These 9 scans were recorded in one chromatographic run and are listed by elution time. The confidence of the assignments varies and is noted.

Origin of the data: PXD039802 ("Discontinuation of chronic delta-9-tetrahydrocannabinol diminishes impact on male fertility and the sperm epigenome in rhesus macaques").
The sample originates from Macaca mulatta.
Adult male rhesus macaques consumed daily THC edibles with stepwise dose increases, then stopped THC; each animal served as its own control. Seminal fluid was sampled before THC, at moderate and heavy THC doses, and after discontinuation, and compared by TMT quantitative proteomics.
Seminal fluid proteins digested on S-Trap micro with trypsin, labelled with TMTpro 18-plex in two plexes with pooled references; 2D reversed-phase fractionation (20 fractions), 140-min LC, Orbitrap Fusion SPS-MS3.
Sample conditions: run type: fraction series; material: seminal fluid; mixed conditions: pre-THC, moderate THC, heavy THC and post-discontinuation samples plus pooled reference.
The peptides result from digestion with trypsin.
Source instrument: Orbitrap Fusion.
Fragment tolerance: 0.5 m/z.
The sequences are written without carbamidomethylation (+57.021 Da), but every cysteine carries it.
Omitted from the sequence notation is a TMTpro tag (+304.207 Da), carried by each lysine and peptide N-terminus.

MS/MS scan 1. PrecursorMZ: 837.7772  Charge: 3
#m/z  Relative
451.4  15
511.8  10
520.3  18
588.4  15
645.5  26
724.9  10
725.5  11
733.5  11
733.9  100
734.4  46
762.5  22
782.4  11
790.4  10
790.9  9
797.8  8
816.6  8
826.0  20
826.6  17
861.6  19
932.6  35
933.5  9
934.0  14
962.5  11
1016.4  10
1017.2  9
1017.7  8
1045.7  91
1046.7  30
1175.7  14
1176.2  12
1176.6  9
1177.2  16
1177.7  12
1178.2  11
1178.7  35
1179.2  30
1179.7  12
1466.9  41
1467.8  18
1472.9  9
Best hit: SQNQVAIPSQDQEHGHK [0.99]
Identified fragments: 733.9 (y10++) | 1045.7 (b7) | 1466.9 (y10) | 932.6 (b6) | 1046.7 (b7 isotope) | 645.5 (y3) | 762.5 (b4) | 826.0 (y12++) | 861.6 (b5) | 520.3 (b2 or y6++) | 1467.8 (y10 isotope) | 451.4 (y1) | 588.4 (y2) | 934.0 (b14++) | 782.4 (y4) | 962.5 (b15++) | 724.9 (y10-H2O++) | 790.4 (y11++) | 1472.9 (b11) | 933.5 (b6 isotope)

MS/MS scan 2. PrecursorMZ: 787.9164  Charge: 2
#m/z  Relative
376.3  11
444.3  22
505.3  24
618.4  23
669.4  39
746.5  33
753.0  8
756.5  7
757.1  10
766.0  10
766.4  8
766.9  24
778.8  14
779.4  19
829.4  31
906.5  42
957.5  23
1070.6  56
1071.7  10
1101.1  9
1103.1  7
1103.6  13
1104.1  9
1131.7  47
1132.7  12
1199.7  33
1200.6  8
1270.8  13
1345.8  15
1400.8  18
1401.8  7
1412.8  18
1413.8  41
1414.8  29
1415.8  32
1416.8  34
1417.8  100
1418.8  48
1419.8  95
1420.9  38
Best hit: AELQCPQPATR [0.99]
Identified fragments: 1070.6 (y9) | 1131.7 (b7) | 906.5 (b5) | 669.4 (y6) | 746.5 (b4) | 1199.7 (y10) | 829.4 (y7) | 505.3 (b2) | 618.4 (b3) | 957.5 (y8) | 444.3 (y4) | 1400.8 (b10) | 778.8 (prec-H2O++) | 1103.6 (a7) | 1132.7 (b7 isotope) | 376.3 (b1) | 1071.7 (y9 isotope) | 1200.6 (y10 isotope) | 1401.8 (b10 isotope)

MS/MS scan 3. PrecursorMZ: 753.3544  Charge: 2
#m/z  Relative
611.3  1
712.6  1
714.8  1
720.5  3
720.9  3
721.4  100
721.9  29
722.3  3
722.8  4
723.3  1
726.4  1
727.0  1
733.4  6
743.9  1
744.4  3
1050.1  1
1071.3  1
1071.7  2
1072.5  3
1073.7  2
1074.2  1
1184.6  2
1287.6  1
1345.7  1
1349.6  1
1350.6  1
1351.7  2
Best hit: EYCNAEIM[Oxidation]R [0.90]
Identified fragments: 744.4 (prec-H2O++) | 1072.5 (y8) | 1073.7 (y8 isotope)

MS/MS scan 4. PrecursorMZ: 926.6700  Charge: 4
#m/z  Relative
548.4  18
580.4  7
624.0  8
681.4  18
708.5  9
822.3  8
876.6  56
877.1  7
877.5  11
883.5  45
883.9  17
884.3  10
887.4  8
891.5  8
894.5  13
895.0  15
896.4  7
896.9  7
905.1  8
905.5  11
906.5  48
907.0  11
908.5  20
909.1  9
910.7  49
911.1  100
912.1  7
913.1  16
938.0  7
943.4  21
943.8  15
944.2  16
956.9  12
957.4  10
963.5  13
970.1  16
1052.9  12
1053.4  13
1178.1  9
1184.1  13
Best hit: AGSICRPAEDECDFPEM[Oxidation]CTGHSPACPK [0.90]
Identified fragments: 876.6 (y5) | 883.5 (b13++) | 548.4 (y2) | 681.4 (b10++) | 970.1 (y14++) | 943.8 (b22+++) | 963.5 (y6) | 956.9 (b14++) | 708.5 (y3) | 624.0 (b9++) | 896.4 (y13++)

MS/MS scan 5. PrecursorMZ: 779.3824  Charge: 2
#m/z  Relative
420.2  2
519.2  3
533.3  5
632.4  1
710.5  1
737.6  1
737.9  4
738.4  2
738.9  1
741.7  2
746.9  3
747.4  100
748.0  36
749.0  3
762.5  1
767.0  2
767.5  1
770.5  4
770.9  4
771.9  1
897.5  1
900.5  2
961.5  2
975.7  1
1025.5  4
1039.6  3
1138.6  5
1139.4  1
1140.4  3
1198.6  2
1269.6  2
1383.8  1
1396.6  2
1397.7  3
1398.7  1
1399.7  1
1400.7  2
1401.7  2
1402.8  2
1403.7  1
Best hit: LDVM[Oxidation]METENR [0.60]; else LDVMM[Oxidation]ETENR [0.30]
The fragments leave the site open.
Identified fragments (top candidate): 533.3 (b2) | 770.5 (prec-H2O++) | 1025.5 (y8) | 519.2 (y4) | 1039.6 (b6) | 1269.6 (b8)

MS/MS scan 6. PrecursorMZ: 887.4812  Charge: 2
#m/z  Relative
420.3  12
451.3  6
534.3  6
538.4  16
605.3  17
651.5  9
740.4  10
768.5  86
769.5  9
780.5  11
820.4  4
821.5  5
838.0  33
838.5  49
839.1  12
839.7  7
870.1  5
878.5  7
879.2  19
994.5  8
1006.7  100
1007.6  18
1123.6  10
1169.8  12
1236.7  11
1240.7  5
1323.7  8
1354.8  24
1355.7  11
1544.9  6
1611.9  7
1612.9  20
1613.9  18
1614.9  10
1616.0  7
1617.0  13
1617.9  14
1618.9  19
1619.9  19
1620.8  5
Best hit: DNAYPEELSK [0.99]
Identified fragments: 1006.7 (y6) | 768.5 (b4) | 1354.8 (y9) | 1007.6 (y6 isotope) | 605.3 (b3) | 538.4 (y2) | 1169.8 (y7) | 420.3 (b1) | 1236.7 (b8) | 780.5 (y4) | 1355.7 (y9 isotope) | 740.4 (a4) | 1123.6 (b7) | 769.5 (b4 isotope) | 651.5 (y3) | 994.5 (b6) | 1323.7 (b9) | 878.5 (prec-H2O++) | 534.3 (b2) | 451.3 (y1) | 1240.7 (y8)

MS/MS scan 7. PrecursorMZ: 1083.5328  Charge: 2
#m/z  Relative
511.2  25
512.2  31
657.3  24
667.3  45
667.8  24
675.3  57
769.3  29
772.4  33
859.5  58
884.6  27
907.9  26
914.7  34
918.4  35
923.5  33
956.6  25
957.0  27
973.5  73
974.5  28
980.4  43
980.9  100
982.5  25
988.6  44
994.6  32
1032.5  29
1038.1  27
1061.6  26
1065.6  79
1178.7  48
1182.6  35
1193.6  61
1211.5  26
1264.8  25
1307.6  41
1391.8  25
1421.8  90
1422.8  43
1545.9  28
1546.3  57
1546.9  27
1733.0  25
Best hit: ESCGGQAAIESPNLCLR [0.99]
Identified fragments: 1065.6 (b8) | 859.5 (y7) | 675.3 (y5) | 1178.7 (b9) | 988.6 (y8) | 1307.6 (b10) | 923.5 (b6) | 772.4 (y6) | 994.6 (b7) | 1733.0 (y16) | 657.3 (y5-H2O)

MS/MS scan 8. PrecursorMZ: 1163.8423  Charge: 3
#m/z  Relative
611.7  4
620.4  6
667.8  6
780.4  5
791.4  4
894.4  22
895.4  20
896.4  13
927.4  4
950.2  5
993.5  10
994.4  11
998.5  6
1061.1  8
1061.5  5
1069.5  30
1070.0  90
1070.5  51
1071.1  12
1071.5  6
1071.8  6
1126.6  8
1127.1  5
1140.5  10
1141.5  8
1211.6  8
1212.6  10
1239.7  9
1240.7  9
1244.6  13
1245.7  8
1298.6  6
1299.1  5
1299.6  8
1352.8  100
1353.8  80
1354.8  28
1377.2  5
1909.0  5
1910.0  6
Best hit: WSNTGCQTLPSQDEGPSEAFVNCDENSR [0.90]
Identified fragments: 1352.8 (b9) | 1353.8 (b9 isotope) | 1069.5 (y19++) | 894.4 (y7) | 993.5 (y8) | 1140.5 (y9) | 1240.7 (y22++) | 1239.7 (b8) | 1211.6 (y10) | 1141.5 (y9 isotope) | 620.4 (y5) | 1298.6 (b21++) | 1910.0 (b14 isotope) | 780.4 (y6) | 1909.0 (b14) | 791.4 (y14++)

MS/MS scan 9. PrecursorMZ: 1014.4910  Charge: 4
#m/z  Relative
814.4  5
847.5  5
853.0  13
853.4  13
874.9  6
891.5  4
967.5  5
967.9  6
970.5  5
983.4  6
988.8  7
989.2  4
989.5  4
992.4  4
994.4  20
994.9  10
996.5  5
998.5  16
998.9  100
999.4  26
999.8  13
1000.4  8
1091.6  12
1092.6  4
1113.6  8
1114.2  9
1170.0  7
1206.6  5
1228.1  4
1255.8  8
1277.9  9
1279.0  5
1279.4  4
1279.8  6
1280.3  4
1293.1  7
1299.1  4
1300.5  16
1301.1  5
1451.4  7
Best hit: EDTVFM[Oxidation]PDEDERKEYILNDTGCHYVGAAR [0.90]
Identified fragments: 998.9 (y23-H2O+++) | 853.0 (y19+++) | 1091.6 (y10) | 1255.8 (b8) | 1206.6 (y11) | 1092.6 (y10 isotope)